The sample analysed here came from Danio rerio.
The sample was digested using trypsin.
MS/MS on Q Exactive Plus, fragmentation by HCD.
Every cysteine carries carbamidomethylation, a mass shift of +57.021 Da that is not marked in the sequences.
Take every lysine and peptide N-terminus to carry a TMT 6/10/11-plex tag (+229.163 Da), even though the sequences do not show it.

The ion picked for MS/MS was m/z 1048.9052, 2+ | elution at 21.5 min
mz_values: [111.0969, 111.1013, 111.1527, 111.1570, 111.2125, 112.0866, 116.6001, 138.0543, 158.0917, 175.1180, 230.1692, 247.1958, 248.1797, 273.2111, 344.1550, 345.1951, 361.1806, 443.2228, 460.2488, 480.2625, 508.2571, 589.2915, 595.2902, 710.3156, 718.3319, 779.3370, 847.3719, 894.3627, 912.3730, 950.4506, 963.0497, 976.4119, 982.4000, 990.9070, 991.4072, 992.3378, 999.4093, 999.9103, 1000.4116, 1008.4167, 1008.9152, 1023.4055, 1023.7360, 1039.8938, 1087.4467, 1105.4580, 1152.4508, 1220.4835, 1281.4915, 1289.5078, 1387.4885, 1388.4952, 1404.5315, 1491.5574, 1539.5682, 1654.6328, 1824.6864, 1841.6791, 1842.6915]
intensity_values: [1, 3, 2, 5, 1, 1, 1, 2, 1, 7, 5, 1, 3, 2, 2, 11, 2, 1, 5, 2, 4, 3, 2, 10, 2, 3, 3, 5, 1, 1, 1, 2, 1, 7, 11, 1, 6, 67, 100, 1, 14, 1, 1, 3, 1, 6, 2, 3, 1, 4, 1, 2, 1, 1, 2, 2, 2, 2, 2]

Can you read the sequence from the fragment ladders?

Neutral mass 2095.796 Da (precursor m/z 1048.9052, 2+).

y series, read from the C-terminus, beginning at water plus a proton (19.018):
y1 175.1180: +156.1002 = R
y ion 361.1806: +186.0626 = a gap, perhaps W, or A + D, or E + G
y ion 460.2488: +99.0682 = V
y ion 589.2915: +129.0427 = E
y ion 718.3319: +129.0404 = E
y ion 847.3719: +129.0400 = E
y ion 976.4119: +129.0400 = E
y ion 1105.4580: +129.0461 = E
y ion 1220.4835: +115.0255 = D
y ion 1387.4885: +167.0050 = S(+79.97)
From the end of the y ladder to the whole peptide (MH+): 709.31 = an unassigned stretch

b series, read from the N-terminus, beginning at a proton (1.007):
b1 345.1951: +344.1878 = D with the terminal +229.16
b2 508.2571: +163.0620 = Y
b3 595.2902: +87.0331 = S
b4 710.3156: +115.0254 = D
b ion 992.3378: +282.0222 = an unassigned stretch

These singly charged ions give only part of the sequence: DYSDS(+79.97)DEEEEEV[186.0626]R.

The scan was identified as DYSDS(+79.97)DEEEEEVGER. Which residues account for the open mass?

GE weighs 186.064, for the gap of 186.0626.
The whole peptide comes to 2095.795 Da, against 2095.796 measured.

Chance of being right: 99%
Matched peaks:
- 112.09: Imm-R-NH3
- 158.09: y1-NH3
- 175.12: y1
- 230.17: whole tag
- 344.16: y3-NH3
- 345.20: b1
- 361.18: y3
- 443.22: y4-NH3
- 460.25: y4
- 480.26: a2
- 508.26: b2
- 589.29: y5
- 595.29: b3
- 710.32: b4
- 718.33: y6
- 779.34: b5-H3PO4
- 847.37: y7
- 894.36: b6-H3PO4
- 976.41: y8
- 992.34: b6
- 999.91: prec-H3PO4^2
- 1000.41: prec-H3PO4^2+i
- 1023.41: b7-H3PO4
- 1039.89: prec-H2O^2
- 1087.45: y9-H2O
- 1105.46: y9
- 1152.45: b8-H3PO4
- 1220.48: y10
- 1281.49: b9-H3PO4
- 1289.51: y11-H3PO4
- 1387.49: y11
- 1388.50: y11+i
- 1404.53: y12-H3PO4
- 1491.56: y13-H3PO4
- 1539.57: b11-H3PO4
- 1654.63: y14-H3PO4